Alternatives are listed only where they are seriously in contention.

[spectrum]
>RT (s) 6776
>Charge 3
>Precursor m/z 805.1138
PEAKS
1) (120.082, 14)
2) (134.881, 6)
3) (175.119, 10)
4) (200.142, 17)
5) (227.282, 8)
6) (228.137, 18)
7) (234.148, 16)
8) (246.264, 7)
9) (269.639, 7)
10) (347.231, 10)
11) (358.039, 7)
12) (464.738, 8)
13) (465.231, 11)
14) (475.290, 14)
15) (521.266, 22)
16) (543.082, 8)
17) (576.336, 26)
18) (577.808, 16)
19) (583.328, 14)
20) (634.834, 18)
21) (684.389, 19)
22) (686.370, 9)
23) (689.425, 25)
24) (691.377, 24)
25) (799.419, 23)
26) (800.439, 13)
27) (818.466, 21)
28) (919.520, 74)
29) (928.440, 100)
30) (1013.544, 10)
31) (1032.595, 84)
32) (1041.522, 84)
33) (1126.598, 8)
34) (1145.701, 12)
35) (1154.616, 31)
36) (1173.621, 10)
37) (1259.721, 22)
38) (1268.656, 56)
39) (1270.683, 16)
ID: RDPTLTDELLNILTELTQLSK [99%]
Modifications: none; Elemental formula: C105H181N27O37; Monoisotopic mass: 2412.3112 Da; Precursor error: +3.5 ppm; Explained intensity: 80%; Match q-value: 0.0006; From protein: Acetyl-CoA carboxylase 1 (ACACA, Q13085); Location: 1051-1071; Species: Homo sapiens
Ion assignments:
| m/z | ion |
|---|---|
| 200.142 | int LN-CO |
| 228.137 | int LN |
| 234.148 | y2 |
| 347.231 | y3 |
| 475.290 | y4 |
| 521.266 | b9²⁺ |
| 576.336 | y5 |
| 577.808 | b10²⁺ |
| 583.328 | b5 |
| 634.834 | b11²⁺ |
| 689.425 | y6 |
| 691.377 | b12²⁺ |
| 800.439 | y7-H2O |
| 818.466 | y7 |
| 919.520 | y8 |
| 928.440 | b8 |
| 1032.595 | y9 |
| 1041.522 | b9 |
| 1145.701 | y10 |
| 1154.616 | b10 |
| 1259.721 | y11 |
| 1268.656 | b11 |

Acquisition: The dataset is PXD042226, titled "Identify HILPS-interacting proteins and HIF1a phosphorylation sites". Material from Homo sapiens was analysed. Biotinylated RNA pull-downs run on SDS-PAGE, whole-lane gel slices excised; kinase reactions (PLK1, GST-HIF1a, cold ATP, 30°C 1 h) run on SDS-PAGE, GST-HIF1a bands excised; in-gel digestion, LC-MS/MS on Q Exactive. The sample: material: RNA pull-down eluate; treatment: bait: biotinylated antisense HILPS RNA (control). Digestion of the proteins employed trypsin. Note that the data were acquired on Q Exactive with HCD fragmentation.